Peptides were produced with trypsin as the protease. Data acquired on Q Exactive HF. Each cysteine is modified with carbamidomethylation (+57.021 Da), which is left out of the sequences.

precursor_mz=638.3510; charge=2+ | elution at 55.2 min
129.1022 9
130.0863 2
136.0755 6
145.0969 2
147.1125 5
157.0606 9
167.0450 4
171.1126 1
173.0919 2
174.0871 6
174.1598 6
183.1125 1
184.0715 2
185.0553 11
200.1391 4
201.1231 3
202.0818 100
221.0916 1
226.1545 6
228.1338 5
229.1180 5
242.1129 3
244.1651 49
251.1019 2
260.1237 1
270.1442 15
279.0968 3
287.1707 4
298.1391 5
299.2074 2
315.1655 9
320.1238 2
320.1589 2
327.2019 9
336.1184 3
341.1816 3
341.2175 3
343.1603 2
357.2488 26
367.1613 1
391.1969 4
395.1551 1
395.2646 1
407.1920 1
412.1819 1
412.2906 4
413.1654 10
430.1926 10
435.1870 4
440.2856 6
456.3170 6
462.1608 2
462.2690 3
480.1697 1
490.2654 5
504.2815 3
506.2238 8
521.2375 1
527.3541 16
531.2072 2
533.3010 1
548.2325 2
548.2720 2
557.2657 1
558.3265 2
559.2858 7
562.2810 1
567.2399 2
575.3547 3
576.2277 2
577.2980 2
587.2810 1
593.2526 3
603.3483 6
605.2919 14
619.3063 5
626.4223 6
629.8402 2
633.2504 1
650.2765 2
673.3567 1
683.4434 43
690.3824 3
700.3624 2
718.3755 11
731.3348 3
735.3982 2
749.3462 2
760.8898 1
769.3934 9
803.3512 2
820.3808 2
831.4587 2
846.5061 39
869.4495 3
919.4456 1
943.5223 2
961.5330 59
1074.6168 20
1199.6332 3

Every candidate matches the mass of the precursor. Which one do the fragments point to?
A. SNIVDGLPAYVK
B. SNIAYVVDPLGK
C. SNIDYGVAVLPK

Option: C; peptide: SNIDYGVAVLPK. b and y ions matched: 5 for A, 5 for B and 18 for C.

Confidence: confident
Fragment matches:
| m/z | ion |
|---|---|
| 147.1125 | y1 +K |
| 244.1651 | y2 +P |
| 357.2488 | y3 +L |
| 456.3170 | y4 +V |
| 527.3541 | y5 +A |
| 626.4223 | y6 +V |
| 683.4434 | y7 +G |
| 846.5061 | y8 +Y |
| 961.5330 | y9 +D |
| 1074.6168 | y10 +I |
| 202.0818 | b2 +SN |
| 315.1655 | b3 +I |
| 430.1926 | b4 +D |
| 593.2526 | b5 +Y |
| 650.2765 | b6 +G |
| 749.3462 | b7 +V |
| 820.3808 | b8 +A |
| 919.4456 | b9 +V |
| 129.1022 | y1-H2O |
| 130.0863 | y1-NH3 |
| 226.1545 | y2-H2O |
| 943.5223 | y9-H2O |
| 184.0715 | b2-H2O |
| 185.0553 | b2-NH3 |
| 298.1391 | b3-NH3 |
| 412.1819 | b4-H2O |
| 413.1654 | b4-NH3 |
| 576.2277 | b5-NH3 |
| 633.2504 | b6-NH3 |
| 731.3348 | b7-H2O |
| 803.3512 | b8-NH3 |
| 174.0871 | a2 |
| 287.1707 | a3 |
| 629.8402 | parent-NH3²⁺ |
| 171.1126 | internal VA |
| 200.1391 | internal NI-CO |
| 201.1231 | internal ID-CO |
| 221.0916 | internal YG |
| 228.1338 | internal NI |
| 229.1180 | internal ID |
| 251.1019 | internal DY-CO |
| 279.0968 | internal DY |
| 320.1589 | internal YGV |
| 327.2019 | internal GVAV |
| 336.1184 | internal DYG |
| 343.1603 | internal NID |
| 391.1969 | internal YGVA |
| 435.1870 | internal DYGV |
| 506.2238 | internal NIDY |
| 136.0755 | Y immonium |